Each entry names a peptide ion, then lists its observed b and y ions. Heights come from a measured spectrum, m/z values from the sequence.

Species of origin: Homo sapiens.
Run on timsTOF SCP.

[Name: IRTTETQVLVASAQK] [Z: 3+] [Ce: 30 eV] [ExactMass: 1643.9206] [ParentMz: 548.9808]
# mass,INTENSITY,assignment
275.171,33,y2
302.177,46,y6++
346.208,37,y3
351.693,31,b6++
358.719,57,y7++
415.722,34,b7++
433.241,75,y4
465.256,60,b8++
472.282,27,y9++
472.288,50,b4
504.278,89,y5
521.798,35,b9++
587.327,30,y11++
601.330,20,b5
603.346,100,y6
702.378,23,b6
716.430,64,y7
815.499,13,y8
830.437,79,b7
929.505,34,b8
1042.589,22,b9
1044.605,18,y10
$$$$

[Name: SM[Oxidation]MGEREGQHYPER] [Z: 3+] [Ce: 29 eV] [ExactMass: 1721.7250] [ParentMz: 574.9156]
# mass,INTENSITY,assignment
235.075,61,b2
366.115,38,b3
401.214,73,y3
443.712,45,y7++
511.705,49,b9++
564.278,100,y4
580.235,43,b10++
586.284,40,y9++
650.805,55,y10++
679.316,49,y11++
701.337,43,y5
744.836,50,y12++
818.354,51,y13++
829.395,25,y6
886.417,31,y7
894.344,40,b8
1022.403,16,b9
$$$$

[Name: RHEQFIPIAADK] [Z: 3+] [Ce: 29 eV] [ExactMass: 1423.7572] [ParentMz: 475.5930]
# mass,INTENSITY,assignment
262.140,32,y2
307.679,87,y6++
333.177,100,y3
404.214,62,y4
423.210,39,b3
517.298,24,y5
551.268,74,b4
614.351,34,y6
698.337,73,b5
727.435,33,y7
811.421,26,b6
$$$$

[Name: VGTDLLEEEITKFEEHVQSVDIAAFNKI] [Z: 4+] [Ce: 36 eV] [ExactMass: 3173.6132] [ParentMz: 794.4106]
# mass,INTENSITY,assignment
260.197,97,y2
296.676,71,y5++
373.172,55,b4
374.240,42,y3
486.256,77,b5
521.308,90,y4
592.345,39,y5
599.340,45,b6
603.330,79,y11++
652.864,79,y12++
663.382,57,y6
738.385,84,b13++
776.466,47,y7
785.915,92,y14++
850.436,36,y15++
857.425,56,b8
891.493,46,y8
923.970,100,y16++
935.957,85,b16++
988.018,51,y17++
990.562,49,y9
1038.542,53,y18++
1077.594,28,y10
1200.599,73,b11
1205.652,62,y11
$$$$